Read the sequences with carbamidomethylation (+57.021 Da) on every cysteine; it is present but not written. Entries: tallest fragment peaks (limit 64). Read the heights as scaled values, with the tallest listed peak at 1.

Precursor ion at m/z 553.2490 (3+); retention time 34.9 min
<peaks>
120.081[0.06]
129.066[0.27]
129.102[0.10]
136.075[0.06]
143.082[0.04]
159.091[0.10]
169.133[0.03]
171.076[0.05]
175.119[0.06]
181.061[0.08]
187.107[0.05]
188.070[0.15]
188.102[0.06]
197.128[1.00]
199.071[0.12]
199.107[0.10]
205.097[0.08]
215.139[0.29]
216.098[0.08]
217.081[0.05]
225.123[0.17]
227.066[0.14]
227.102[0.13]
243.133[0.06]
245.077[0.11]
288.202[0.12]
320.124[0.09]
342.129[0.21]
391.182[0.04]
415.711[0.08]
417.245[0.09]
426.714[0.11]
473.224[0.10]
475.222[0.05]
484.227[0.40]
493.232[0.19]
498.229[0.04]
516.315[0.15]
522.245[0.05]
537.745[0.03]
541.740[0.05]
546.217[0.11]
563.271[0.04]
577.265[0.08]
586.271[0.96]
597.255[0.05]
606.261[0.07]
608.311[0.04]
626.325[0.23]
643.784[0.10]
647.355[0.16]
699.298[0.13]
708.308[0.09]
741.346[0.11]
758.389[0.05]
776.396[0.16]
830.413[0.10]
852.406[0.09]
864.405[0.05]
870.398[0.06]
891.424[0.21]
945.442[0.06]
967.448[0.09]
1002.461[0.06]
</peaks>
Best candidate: EIEDPEDRKPEDW (confidence 0.99)
Mods: none
Error: -0.9 ppm
Intensity explained: 37%
Bond coverage: 9 of 12
Neutral mass: 1656.725 Da
Ions assigned: imm W at 159.091 | y1+ at 205.097 | a2+ at 215.139 | b2-H2O+ at 225.123 | b2+ at 243.133 | y2+ at 320.124 | internal-EDP at 342.129 | y6++ at 415.711 | y7++ at 473.224 | internal-PEDR at 498.229 | y8++ at 537.745 | y4+ at 546.217 | y9-H2O++ at 577.265 | y9++ at 586.271 | internal-PEDRK at 626.325 | y10++ at 643.784 | y11-H2O++ at 699.298 | y11++ at 708.308 | y6+ at 830.413 | y7+ at 945.442

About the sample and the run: Sampled organism(s): Homo sapiens. Tandem mass spectra were obtained by HCD.